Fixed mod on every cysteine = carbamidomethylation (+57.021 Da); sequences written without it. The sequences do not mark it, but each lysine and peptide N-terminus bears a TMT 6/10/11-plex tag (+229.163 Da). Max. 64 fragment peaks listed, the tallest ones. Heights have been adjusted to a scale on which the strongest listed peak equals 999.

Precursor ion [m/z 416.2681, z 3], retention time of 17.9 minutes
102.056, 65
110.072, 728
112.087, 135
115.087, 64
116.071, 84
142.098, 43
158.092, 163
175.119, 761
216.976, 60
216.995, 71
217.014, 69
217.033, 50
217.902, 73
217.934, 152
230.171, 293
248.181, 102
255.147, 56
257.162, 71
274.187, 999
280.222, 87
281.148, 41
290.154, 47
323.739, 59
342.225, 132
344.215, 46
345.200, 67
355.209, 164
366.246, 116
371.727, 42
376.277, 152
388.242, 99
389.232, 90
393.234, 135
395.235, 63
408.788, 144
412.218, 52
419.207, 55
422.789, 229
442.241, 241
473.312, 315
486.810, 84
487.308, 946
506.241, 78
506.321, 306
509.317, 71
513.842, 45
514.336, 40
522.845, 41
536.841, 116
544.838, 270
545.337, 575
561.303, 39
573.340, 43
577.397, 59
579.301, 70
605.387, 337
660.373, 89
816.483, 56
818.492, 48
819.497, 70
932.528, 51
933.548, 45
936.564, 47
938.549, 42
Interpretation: KSGIEVR
Match confidence: 99%
Other candidates: nothing close
Modified residues: only the fixed ones
Theoretical neutral mass: 1245.7811 Da
Explained intensity: 40%
Backbone bonds with an ion: 6 of 6
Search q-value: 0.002
Measured neutral mass: 1245.782 Da
Stretches of unproven order: none
Labelled peaks: [(175.119, "y_1"), (274.187, "y_2"), (573.340, "y_5"), (660.373, "y_6"), (366.246, "b_3 2+"), (422.789, "b_4 2+"), (487.308, "b_5 2+"), (536.841, "b_6 2+"), (158.092, "y_1-NH3"), (257.162, "y_2-NH3"), (102.056, "Imm-E"), (112.087, "Imm-R-NH3"), (230.171, "tag ion")]

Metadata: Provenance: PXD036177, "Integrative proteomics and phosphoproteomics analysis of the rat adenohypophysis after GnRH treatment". Material from Rattus norvegicus was analysed. Experimental condition: material: adenohypophysis; multiplexed conditions: negative control and GnRH (gonadorelin) treated. The enzyme used for digestion was trypsin. Instrument used: Q Exactive HF. Fragmentation used: HCD.